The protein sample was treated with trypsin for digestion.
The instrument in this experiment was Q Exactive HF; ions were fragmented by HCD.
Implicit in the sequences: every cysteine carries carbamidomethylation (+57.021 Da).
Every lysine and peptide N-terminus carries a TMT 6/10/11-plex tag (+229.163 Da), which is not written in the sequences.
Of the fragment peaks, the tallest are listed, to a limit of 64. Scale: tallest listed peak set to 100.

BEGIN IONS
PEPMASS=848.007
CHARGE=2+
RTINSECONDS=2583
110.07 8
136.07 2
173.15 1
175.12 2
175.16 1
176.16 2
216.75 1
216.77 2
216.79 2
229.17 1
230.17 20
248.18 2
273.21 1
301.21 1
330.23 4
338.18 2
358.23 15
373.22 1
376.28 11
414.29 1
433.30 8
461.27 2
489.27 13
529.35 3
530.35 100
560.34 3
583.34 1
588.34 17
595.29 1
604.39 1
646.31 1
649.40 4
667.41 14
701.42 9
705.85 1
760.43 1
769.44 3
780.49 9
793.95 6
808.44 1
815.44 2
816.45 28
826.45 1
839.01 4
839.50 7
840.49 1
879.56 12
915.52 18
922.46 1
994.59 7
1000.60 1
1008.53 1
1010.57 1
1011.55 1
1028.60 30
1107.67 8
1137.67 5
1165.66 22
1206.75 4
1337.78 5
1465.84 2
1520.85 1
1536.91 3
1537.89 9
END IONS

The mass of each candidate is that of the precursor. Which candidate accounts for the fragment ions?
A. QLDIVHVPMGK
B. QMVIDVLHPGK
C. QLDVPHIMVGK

Candidate B. Tally of matched b and y ions: 4 for A, 19 for B and 4 for C.

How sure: 99%
Ion assignments: [(376.28, "y1"), (433.30, "y2"), (530.35, "y3"), (667.41, "y4"), (780.49, "y5"), (879.56, "y6"), (994.59, "y7"), (1107.67, "y8"), (1206.75, "y9"), (1337.78, "y10"), (358.23, "b1"), (489.27, "b2"), (588.34, "b3"), (701.42, "b4"), (816.45, "b5"), (915.52, "b6"), (1028.60, "b7"), (1165.66, "b8"), (583.34, "b8++"), (649.40, "y4-H2O"), (330.23, "a1"), (461.27, "a2"), (560.34, "a3"), (1000.60, "a7"), (1137.67, "a8"), (839.01, "precursor-H2O++"), (110.07, "imm. H"), (230.17, "whole tag"), (839.50, "precursor-H2O++ M+1")]